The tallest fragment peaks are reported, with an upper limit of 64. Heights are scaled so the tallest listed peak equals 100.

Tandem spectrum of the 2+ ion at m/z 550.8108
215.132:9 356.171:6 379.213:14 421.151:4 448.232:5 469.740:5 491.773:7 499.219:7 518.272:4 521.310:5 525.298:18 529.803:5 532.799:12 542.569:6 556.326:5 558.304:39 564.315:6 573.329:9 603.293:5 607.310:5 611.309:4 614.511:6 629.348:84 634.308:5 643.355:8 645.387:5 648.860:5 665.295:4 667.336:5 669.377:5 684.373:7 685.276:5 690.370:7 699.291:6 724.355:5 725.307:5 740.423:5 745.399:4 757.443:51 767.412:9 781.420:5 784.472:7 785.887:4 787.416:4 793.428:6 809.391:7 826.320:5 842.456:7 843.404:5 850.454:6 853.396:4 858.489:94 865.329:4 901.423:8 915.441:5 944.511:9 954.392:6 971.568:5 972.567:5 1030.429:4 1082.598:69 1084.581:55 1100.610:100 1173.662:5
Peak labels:
mz,ion
558.304,y4
629.348,y5 +A
757.443,y6 +K
379.213,y6²⁺
858.489,y7 +T
971.568,y8 +I
690.370,b6
740.423,y6-NH3
525.298,b5-H2O
215.132,a2
1100.610,parent
356.171,internal AFH
972.567,y8 13C
First choice: EITKAFHVR
Est. probability: 99%
Competing matches: none
Chemical formula: C50H81N15O13
Explained intensity: 52%
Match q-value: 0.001
Neutral mass: 1099.607 Da
Residues whose order the peaks leave open: H7-R9

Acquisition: This one is from Homo sapiens. The sample: material: pleural effusion cells; clinical group: epithelioid malignant pleural mesothelioma; extract: HLA class I peptides (W6/32 immunoprecipitation). The peptides under study were measured in the absence of a protease digestion step. Mass spectrometer: Bruker Daltonics timsTOF series.